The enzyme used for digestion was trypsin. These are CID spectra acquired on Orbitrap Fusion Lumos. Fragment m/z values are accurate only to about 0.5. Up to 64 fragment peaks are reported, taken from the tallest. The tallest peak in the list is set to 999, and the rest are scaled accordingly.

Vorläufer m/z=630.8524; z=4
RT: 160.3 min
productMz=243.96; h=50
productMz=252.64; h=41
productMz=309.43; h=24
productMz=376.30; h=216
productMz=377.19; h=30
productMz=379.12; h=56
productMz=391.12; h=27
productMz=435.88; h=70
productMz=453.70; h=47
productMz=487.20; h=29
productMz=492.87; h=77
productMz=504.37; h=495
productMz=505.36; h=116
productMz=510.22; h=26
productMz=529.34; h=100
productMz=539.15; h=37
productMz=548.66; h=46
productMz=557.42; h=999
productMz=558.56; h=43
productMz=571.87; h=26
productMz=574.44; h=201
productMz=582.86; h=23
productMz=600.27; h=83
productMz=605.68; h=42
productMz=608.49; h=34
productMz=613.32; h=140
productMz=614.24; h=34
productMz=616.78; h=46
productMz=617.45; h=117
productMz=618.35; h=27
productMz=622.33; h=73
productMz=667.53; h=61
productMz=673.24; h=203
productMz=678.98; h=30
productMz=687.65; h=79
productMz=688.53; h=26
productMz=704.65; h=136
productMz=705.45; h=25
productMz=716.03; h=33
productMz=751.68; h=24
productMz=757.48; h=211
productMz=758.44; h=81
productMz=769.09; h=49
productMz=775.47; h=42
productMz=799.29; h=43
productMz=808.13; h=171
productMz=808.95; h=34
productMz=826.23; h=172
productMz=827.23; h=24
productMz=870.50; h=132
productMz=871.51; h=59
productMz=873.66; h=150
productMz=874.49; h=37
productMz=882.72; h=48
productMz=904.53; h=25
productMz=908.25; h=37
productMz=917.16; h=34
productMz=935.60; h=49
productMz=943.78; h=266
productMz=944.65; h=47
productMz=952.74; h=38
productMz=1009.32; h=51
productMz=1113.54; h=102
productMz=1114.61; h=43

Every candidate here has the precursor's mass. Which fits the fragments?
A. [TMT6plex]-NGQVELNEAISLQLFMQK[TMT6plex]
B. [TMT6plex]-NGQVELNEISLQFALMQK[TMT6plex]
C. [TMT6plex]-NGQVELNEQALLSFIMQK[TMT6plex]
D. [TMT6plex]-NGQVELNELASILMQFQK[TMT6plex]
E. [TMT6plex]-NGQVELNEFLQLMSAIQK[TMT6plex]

Chosen: E ([TMT6plex]-NGQVELNEFLQLMSAIQK[TMT6plex]). For the b and y ions, the match counts are 11 for A, 11 for B, 12 for C, 11 for D and 18 for E.

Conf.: confident, 99%
Assigned peaks: {"557.42": "b8 2+", "504.37": "y2", "943.78": "b15-H2O 2+", "376.30": "y1", "757.48": "b5", "574.44": "y8 2+", "826.23": "y12 2+", "808.13": "b12 2+", "873.66": "b13 2+ or y13-H2O 2+", "704.65": "y10 2+", "870.50": "b6", "617.45": "y3", "505.36": "y2 isotope", "1113.54": "b8", "529.34": "b3", "871.51": "b6 isotope", "769.09": "y11 2+", "882.72": "y13 2+", "1114.61": "b8 isotope", "775.47": "y5", "377.19": "y1 isotope", "618.35": "y3 isotope"}